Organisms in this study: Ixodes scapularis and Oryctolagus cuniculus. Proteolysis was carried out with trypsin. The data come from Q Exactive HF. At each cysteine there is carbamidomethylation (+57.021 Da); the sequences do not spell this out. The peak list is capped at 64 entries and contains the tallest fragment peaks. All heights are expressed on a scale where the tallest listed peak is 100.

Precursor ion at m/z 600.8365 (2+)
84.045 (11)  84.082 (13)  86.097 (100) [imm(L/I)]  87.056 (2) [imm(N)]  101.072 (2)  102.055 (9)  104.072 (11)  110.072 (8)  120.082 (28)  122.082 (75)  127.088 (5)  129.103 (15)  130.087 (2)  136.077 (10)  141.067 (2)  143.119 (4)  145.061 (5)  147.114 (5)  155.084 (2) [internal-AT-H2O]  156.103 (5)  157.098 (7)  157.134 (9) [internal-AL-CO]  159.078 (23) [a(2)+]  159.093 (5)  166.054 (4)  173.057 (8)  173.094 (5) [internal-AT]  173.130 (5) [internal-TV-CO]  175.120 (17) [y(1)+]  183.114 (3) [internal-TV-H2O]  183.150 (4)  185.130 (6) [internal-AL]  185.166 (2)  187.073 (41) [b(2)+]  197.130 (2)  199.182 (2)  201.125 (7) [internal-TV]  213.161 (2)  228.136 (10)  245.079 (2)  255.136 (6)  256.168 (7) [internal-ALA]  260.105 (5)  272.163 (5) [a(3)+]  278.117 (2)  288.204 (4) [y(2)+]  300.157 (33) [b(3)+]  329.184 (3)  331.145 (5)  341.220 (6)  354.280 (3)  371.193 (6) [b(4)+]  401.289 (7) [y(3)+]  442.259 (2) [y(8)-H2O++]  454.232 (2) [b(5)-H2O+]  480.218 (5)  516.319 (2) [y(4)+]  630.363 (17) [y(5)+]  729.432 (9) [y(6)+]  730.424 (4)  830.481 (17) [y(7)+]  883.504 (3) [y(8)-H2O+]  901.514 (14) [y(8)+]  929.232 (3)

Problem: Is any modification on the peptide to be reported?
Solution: None to report.

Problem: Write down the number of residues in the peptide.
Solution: Residue count: 11.

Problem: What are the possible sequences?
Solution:
#1 DALATVNDILR: 0.99

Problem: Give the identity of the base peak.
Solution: m/z 86.097 is labelled imm(L/I), which refers to the immonium ion of leucine or isoleucine.

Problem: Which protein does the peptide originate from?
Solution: Putative extracellular matrix glycoprotein laminin subunit beta (A0A4D5RHI0, Ixodes scapularis), residues 1513 to 1523.